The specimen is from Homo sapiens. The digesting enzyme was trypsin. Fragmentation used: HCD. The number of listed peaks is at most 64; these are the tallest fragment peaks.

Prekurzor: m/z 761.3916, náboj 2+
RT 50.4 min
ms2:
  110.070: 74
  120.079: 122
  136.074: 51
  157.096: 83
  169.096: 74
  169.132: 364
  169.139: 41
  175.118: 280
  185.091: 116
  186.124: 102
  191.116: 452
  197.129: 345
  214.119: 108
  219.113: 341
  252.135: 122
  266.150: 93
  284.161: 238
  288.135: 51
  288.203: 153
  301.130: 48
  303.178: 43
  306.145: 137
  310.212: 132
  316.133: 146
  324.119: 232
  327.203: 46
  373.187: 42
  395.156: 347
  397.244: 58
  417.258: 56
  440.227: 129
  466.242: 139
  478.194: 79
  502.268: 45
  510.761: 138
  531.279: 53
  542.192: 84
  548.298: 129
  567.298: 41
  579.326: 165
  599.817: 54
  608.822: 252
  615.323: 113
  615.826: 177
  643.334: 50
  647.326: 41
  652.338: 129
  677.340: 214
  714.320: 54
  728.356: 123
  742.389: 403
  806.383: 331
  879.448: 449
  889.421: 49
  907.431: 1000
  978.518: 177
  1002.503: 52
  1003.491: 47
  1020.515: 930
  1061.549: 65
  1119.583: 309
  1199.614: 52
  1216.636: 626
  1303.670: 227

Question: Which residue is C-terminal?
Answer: R, that is, arginine.

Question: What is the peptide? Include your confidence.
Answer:
- AFSPVLTEEMNKR | 0.99

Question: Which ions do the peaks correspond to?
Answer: 120.079 = imm(F); 157.096 = int SP-28; 169.132 = int PV-28; 175.118 = y1; 185.091 = int SP; 191.116 = a2; 197.129 = int PV; 219.113 = b2; 266.150 = int SPV-18; 284.161 = int SPV; 288.135 = b3-18; 306.145 = b3; 310.212 = int PVL; 397.244 = int SPVL; 417.258 = y3; 502.268 = b5; 510.761 = y8(2+); 548.298 = y4; 599.817 = y10-18(2+); 608.822 = y10(2+); 643.334 = y11-18(2+); 652.338 = y11(2+); 677.340 = y5; 806.383 = y6; 889.421 = y7-18; 907.431 = y7; 1002.503 = y8-18; 1003.491 = y8-17; 1020.515 = y8; 1119.583 = y9; 1199.614 = y10-17; 1216.636 = y10; 1303.670 = y11

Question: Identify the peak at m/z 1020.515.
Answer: Peak at m/z 1020.515, assigned y8: the last 8 residues (LTEEMNKR), charge 1+.

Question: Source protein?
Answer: RNA exonuclease 5 (REXO5, Q96IC2), residues 484 to 496.

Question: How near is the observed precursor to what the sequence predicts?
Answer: Referenced to the computed m/z of 761.3901, the error is +1.9 ppm.